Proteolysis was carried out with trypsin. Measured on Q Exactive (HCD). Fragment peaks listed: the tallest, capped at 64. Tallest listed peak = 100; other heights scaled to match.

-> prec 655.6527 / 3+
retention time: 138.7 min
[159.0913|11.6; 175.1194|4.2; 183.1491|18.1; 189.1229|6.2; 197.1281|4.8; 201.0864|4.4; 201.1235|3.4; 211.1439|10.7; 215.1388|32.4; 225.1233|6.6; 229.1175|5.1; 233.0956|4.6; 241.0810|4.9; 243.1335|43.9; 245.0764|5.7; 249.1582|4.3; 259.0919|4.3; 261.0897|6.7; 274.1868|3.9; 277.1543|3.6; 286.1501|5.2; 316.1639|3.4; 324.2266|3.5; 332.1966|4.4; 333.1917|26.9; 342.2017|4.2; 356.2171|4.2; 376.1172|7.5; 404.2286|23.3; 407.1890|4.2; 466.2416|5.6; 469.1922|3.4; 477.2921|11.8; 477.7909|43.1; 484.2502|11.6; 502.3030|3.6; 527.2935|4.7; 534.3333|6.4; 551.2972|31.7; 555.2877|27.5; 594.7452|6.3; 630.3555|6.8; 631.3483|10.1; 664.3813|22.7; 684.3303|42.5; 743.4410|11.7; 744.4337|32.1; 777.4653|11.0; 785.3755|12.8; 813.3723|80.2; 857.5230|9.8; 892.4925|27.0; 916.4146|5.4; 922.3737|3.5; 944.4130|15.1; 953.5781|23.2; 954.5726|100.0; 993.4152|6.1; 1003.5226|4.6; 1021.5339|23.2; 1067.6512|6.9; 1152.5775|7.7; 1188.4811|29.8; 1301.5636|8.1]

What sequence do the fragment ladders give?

Since the precursor at m/z 655.6527 has charge 3+, its neutral mass is 1963.936 Da.

The y-ion series, read from the C-terminus, with a start of 19.018 (water plus a proton):
y2 333.1917: +314.1739 = tentatively K + W, order unknown
y3 404.2286: +71.0369 = A
y4 551.2972: +147.0686 = F
y5 664.3813: +113.0841 = L/I
y6 777.4653: +113.0840 = L/I
y7 892.4925: +115.0272 = D
y8 1021.5339: +129.0414 = E
y9 1152.5775: +131.0436 = M
The last y ion falls 812.37 short of MH+, which corresponds to a stretch of undetermined residues

b-ion ladder, read starting at the N-terminus, from a single proton (1.007):
b2 286.1501: +285.1428 = tentatively E + R, or V + W, order unknown
b4 484.2502: +198.1001 = tentatively P + T, order unknown
b5 555.2877: +71.0375 = A
b6 684.3303: +129.0426 = E
b7 813.3723: +129.0420 = E
b8 944.4130: +131.0407 = M
b10 1188.4811: +244.0681 = tentatively D + E, order unknown
b11 1301.5636: +113.0825 = L/I

These steps get as far as <gap 285.1428><gap 198.1001>AEEMEDLLFA<gap 314.1739>, leaving the gaps open. Any L could be I.

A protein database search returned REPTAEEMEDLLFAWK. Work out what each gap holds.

285.1428 = RE (calculated 285.144)
198.1001 = PT (calculated 198.100)
314.1739 = WK (calculated 314.174)
The peptide's calculated mass is 1963.935 Da.

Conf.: 0.99
Matched peaks:
mz,ion
333.1917,y2
404.2286,y3
551.2972,y4
664.3813,y5
777.4653,y6
892.4925,y7
1021.5339,y8
1152.5775,y9
286.1501,b2
484.2502,b4
555.2877,b5
684.3303,b6
813.3723,b7
407.1890,b7 2+
944.4130,b8
1188.4811,b10
594.7452,b10 2+
1301.5636,b11
316.1639,y2-NH3
1003.5226,y8-H2O
466.2416,b4-H2O
527.2935,a5
785.3755,a7
916.4146,a8
201.0864,internal AE
201.1235,internal DL-CO
229.1175,internal DL
233.0956,internal EM-CO
241.0810,internal EE-H2O
245.0764,internal ED
259.0919,internal EE
261.0897,internal EM
332.1966,internal LFA
342.2017,internal DLL
376.1172,internal MED
159.0913,immonium W
Another precursor seems to contribute: ELLPILEQVVR [z=2] - y1 175.1194, b2 243.1335, y2 274.1868, b3 356.2171, y5 630.3555, y6 743.4410, y8 953.5781